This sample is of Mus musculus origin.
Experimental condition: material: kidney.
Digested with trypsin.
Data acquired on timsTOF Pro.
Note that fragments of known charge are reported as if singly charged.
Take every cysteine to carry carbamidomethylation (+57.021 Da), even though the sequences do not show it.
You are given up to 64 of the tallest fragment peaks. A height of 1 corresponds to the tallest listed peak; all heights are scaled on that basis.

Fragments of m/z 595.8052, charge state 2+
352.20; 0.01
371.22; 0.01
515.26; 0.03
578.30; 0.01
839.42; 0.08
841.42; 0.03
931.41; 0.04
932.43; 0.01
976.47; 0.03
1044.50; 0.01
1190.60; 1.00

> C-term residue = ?
Lysine (K)

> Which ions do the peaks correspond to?
352.20,b2
371.22,y3-H2O
515.26,b3
839.42,y7
931.41,b7
976.47,y8
1044.50,b8
1190.60,prec

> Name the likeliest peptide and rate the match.
1) K(+86.04)HYASEEIK, strong

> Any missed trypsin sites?
It has none.

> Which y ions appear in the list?
y7 and y8.

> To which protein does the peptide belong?
Spectrin beta chain, non-erythrocytic 1 (Sptbn1, Q62261), residues 1981 to 1989.

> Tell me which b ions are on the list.
b2, b3, b7 and b8.